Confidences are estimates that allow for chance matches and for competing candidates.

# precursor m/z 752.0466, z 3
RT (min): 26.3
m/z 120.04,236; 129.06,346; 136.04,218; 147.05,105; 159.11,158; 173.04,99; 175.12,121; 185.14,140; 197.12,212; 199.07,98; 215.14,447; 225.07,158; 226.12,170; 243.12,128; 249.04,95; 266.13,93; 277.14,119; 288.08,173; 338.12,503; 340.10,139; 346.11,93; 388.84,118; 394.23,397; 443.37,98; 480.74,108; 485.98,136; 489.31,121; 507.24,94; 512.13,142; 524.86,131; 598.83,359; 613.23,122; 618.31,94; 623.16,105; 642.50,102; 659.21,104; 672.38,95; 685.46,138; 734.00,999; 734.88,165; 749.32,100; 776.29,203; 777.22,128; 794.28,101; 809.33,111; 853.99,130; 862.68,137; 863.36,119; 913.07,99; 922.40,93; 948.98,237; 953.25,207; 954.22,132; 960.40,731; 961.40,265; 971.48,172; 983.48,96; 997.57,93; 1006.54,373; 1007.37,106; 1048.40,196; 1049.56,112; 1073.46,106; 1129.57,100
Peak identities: {"175.12": "y1", "338.12": "y2", "776.29": "y6", "388.84": "y6^2+", "863.36": "y7", "960.40": "y8", "480.74": "y8^2+", "1073.46": "y9", "685.46": "y12^2+", "734.00": "y13^2+", "948.98": "y17^2+", "1006.54": "y18^2+", "243.12": "b2", "659.21": "b6", "225.07": "b2-H2O", "512.13": "b5-H2O", "215.14": "a2", "340.10": "b3-H2O or y5^2+", "136.04": "immonium Y", "777.22": "y6 iso1", "961.40": "y8 iso1"}
Match: ELDGDEEPPAKIPSPLLDYR
How sure: 99%
Other possibilities: nothing close
Modified residues: none
Intensity explained: 47%
Bonds covered: 11 of 19
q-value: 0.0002
Protein: Fl(2)d-associated complex component (Flacc, Q9VWN4)
Location: 1041-1060
Species: Drosophila melanogaster
Measured neutral mass: 2253.118 Da

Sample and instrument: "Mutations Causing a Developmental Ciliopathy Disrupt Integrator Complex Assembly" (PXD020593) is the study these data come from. The study covers Drosophila melanogaster and Homo sapiens. Digest: trypsin. What were the spectra measured on? Orbitrap Fusion. Fragment tolerance: 0.5 m/z.